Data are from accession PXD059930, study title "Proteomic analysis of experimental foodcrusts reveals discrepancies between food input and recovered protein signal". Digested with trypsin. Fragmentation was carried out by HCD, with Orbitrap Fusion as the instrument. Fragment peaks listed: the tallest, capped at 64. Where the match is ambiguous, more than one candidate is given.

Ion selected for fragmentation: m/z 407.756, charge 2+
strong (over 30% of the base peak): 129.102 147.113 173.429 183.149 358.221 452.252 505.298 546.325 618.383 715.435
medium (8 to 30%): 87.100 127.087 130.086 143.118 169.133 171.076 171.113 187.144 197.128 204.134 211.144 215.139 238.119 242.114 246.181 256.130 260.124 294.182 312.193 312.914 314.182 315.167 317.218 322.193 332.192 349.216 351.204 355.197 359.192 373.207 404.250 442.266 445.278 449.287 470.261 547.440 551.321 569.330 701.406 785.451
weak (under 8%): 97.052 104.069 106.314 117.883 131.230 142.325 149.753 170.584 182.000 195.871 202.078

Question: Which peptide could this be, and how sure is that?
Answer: VPLTSAVK (0.99)

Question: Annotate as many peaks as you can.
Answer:
147.113,y1
246.181,y2
317.218,y3
404.250,y4
505.298,y5
618.383,y6
715.435,y7
358.221,y7++
197.128,b2
569.330,b6
129.102,y1-H2O
130.086,y1-NH3
349.216,y7-H2O++
551.321,b6-H2O
169.133,a2
143.118,int AV-CO
171.113,int AV
183.149,int PL-CO
187.144,int LT-CO
211.144,int PL
215.139,int LT
242.114,int TSA-H2O
260.124,int TSA
294.182,int PLT-H2O
312.193,int PLT
359.192,int TSAV
373.207,int LTSA
470.261,int PLTSA